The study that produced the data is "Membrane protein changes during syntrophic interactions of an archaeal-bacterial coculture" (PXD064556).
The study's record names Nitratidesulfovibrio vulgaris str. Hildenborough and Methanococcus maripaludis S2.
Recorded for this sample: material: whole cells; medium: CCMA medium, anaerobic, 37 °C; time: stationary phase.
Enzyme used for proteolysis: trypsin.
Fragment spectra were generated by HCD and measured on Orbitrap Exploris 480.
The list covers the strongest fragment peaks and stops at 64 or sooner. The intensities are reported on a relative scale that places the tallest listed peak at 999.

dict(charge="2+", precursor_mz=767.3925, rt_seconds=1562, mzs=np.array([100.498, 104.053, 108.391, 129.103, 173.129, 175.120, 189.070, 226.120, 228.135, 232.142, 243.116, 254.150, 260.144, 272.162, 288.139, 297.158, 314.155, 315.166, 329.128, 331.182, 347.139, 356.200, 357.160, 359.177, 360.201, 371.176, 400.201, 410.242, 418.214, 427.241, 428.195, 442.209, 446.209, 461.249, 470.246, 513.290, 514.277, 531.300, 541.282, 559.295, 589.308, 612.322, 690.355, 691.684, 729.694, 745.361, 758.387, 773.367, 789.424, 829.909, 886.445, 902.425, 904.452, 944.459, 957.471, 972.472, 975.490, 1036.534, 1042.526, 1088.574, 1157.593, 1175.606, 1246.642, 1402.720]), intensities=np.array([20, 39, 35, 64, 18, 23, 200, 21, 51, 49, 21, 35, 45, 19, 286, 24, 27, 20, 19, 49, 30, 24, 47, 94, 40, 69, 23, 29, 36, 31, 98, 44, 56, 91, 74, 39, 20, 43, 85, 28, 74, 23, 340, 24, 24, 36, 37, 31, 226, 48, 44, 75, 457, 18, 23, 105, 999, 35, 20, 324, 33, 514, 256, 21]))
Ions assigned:
104.05: immonium M
175.12: y1
189.07: b2
228.14: int. GVA
232.14: y2
254.15: int. ASI-H2O
260.14: a3
272.16: int. ASI
288.14: b3
315.17: int. GVAS
331.18: a4
359.18: b4
360.20: y3
418.21: a5
428.20: b5-H2O
446.21: b5
461.25: y4
531.30: a6
541.28: b6-H2O
559.30: b6
589.31: y5
612.32: b7-H2O
690.36: y6
745.36: b8
758.39: p-H2O++
789.42: y7
886.45: y8-H2O
904.45: y8
957.47: y9-H2O
975.49: y9
1088.57: y10
1157.59: y11-H2O
1175.61: y11
1246.64: y12
What it could be: {"MGVASIADVTQTQGR": "confident"}
Mods: none; Formula: C62H108N20O23S; Monoisotopic mass: 1532.7617 Da; Precursor error: +5.7 ppm; Explained intensity: 82%; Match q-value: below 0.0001; Order taken from the database: M1-G2